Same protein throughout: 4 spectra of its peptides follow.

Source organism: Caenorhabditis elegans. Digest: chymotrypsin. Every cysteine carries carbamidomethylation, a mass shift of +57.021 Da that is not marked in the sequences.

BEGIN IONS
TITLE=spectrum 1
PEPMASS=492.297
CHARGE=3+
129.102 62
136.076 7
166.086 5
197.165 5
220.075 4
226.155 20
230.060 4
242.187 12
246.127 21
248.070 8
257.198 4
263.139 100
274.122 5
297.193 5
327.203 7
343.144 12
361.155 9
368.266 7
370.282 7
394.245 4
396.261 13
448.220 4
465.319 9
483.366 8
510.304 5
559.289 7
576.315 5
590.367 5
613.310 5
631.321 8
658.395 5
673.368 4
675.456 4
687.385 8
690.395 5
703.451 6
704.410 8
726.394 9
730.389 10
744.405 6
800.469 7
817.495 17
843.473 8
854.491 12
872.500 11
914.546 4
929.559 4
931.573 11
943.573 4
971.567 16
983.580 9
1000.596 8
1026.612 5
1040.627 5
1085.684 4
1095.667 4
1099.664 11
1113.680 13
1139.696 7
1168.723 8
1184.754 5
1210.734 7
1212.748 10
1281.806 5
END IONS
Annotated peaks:
ion	m/z
y1 +F	166.086
y2 +P	263.139
y6	658.395
b2 +IK	242.187
b3 +K	370.282
b4 +I	483.366
b6 +GY	703.451
b7 +N	817.495
b8 +P	914.546
b10 +KA	1113.680
b11 +V	1212.748
b7-NH3	800.469
b10-H2O	1095.667
a6	675.456
a10	1085.684
a11	1184.754
int PKA	297.193
int PKAV	396.261
int IGYN	448.220
Y immonium	136.076
ID: IKKIGYNPKAVPF
Match confidence: 0.98

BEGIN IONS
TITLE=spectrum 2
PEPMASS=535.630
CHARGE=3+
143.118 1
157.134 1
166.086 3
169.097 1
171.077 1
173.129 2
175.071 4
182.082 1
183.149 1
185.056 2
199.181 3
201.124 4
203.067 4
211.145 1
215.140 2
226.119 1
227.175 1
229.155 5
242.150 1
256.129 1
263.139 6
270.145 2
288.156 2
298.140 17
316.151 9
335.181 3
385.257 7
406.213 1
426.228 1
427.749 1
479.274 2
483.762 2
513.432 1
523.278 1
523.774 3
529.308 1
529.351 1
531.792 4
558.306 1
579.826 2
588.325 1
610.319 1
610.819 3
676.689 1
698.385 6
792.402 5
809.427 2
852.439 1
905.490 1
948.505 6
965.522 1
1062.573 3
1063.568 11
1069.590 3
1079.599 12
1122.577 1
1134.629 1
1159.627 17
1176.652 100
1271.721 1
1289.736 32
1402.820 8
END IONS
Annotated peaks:
ion	m/z
y2 +PL	229.155
y3 +R	385.257
y6 +PTD	698.385
y7++ +R	427.749
y9 +PQ	1079.599
y10 +P	1176.652
y11 +I	1289.736
y12 +I	1402.820
b2 +DS	203.067
b3 +I	316.151
b11++	610.819
y2-H2O	211.145
y8-NH3	965.522
y9-NH3	1062.573
y9-NH3++	531.792
y10-NH3	1159.627
y10-H2O++	579.826
y11-H2O	1271.721
b2-H2O	185.056
b3-H2O	298.140
a2	175.071
a3	288.156
int SI-CO	173.129
int II-CO	199.181
int SI	201.124
int PQ	226.119
int II	227.175
int PPQR	479.274
ID: DSIIPPQRPTDRPL
Match confidence: 0.99

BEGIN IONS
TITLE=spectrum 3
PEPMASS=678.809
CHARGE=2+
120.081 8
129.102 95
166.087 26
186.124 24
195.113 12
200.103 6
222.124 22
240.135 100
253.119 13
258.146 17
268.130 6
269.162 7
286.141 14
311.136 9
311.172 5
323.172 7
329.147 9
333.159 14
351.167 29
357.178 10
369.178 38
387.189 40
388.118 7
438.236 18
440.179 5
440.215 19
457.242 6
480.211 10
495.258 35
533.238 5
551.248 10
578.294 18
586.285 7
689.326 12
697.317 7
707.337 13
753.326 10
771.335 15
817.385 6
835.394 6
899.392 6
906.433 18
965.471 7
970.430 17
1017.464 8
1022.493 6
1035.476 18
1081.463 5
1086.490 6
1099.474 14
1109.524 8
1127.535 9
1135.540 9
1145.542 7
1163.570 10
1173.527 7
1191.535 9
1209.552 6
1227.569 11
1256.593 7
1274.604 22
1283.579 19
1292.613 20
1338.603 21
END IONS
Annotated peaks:
ion	m/z
y1 +F	166.087
y2 +S	253.119
y4 +KG	438.236
y5 +G	495.258
y7 +EM(+15.99)	771.335
y8 +Q	899.392
y9 +A	970.430
y10 +E	1099.474
y11 +K	1227.569
b2 +EK	258.146
b3 +E	387.189
b5 +AQ	586.285
b11	1191.535
y6-CH4SO	578.294
y7-CH4SO	707.337
y7-H2O	753.326
y8-CH4SO	835.394
y9-CH4SO	906.433
y10-CH4SO	1035.476
y10-H2O	1081.463
y11-CH4SO	1163.570
y11-H2O	1209.552
b2-H2O	240.135
b3-H2O	369.178
b4-H2O	440.215
b6-H2O	697.317
b10-H2O	1086.490
b11-CH4SO	1127.535
b11-H2O	1173.527
int GK	186.124
int AQ	200.103
int EAQ-H2O	311.136
int EAQ	329.147
int M(+15.99)GK	333.159
int KEAQ	457.242
F immonium	120.081
ID: EKEAQEM(+15.99)GKGSF
Match confidence: 0.99

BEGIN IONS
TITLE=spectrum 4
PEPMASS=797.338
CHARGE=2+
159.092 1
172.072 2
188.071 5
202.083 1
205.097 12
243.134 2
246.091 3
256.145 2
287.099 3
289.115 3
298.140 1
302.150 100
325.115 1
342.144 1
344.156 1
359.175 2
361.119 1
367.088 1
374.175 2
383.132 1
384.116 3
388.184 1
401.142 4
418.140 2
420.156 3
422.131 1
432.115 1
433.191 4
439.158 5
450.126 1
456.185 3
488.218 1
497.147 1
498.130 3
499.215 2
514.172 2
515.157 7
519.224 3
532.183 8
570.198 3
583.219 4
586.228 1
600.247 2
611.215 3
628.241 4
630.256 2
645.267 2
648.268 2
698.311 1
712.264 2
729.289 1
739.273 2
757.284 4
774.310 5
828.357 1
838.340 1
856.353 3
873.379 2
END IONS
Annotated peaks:
ion	m/z
y1 +W	205.097
y2 +P	302.150
y3 +M	433.191
b2 +NG	172.072
b3 +D	287.099
b4 +N	401.142
b5 +M	532.183
b6 +L	645.267
b7 +E	774.310
b8 +V	873.379
b4-H2O	383.132
b4-NH3	384.116
b5-H2O	514.172
b5-NH3	515.157
b6-NH3	628.241
b7-NH3	757.284
b8-NH3	856.353
int SN	202.083
int LE	243.134
int NM	246.091
int SSN	289.115
int NML	359.175
int DNM	361.119
int MLE	374.175
int VSSN	388.184
int GDNM	418.140
int SSNM	420.156
int NMLE	488.218
W immonium	159.092
ID: NGDNMLEVSSNMPW
Match confidence: 0.99

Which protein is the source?
Elongation factor 1-alpha (eef-1A.1, P53013).

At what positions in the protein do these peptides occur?
EKEAQEMGKGSF (43-54), IKKIGYNPKAVPF (178-190), NGDNMLEVSSNMPW (197-210), DSIIPPQRPTDRPL (233-246).

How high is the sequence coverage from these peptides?
Sequence coverage: 53/463 residues, 11%.